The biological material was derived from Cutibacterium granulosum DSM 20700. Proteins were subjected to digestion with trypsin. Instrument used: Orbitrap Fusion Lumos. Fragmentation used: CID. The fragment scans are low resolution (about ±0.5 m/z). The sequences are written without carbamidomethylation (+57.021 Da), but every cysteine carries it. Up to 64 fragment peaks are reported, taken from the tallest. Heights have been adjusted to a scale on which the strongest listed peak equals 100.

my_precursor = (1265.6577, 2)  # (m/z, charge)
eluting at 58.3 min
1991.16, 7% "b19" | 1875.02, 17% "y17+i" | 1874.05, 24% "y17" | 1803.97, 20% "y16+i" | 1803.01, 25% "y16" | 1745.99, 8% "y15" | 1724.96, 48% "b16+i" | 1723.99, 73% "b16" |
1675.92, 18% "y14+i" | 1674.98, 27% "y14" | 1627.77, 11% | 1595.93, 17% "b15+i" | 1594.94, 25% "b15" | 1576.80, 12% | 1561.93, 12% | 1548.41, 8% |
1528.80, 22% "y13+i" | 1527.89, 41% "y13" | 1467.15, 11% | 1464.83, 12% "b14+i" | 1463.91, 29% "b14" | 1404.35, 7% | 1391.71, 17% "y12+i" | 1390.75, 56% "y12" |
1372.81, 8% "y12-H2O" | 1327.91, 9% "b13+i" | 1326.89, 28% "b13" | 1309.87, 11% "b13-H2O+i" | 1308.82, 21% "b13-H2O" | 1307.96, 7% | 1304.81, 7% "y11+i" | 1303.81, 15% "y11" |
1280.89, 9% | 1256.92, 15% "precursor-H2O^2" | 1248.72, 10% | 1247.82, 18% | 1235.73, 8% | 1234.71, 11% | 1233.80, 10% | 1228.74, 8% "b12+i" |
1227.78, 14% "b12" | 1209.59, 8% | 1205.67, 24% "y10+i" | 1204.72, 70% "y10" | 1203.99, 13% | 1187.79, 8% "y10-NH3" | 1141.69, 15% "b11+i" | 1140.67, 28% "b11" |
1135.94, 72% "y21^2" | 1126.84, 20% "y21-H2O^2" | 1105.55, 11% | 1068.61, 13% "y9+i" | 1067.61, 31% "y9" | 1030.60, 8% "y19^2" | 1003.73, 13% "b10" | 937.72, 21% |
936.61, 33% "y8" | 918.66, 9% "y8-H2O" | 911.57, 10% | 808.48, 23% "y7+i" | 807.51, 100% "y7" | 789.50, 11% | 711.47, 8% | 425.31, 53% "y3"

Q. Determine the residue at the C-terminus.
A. R, that is, arginine.

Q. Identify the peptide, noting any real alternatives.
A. LFPLSVAGAFHSVHMEPAVDHLR [99%]

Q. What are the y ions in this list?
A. y3, y7, y8, y9, y10, y11, y12, y13, y14, y15, y16, y17, y19 and y21.

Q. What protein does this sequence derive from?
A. [acyl-carrier-protein] S-malonyltransferase (H641_00819, U1GNR2), residues 182 to 204 (not unique: other genes encoding it, 2).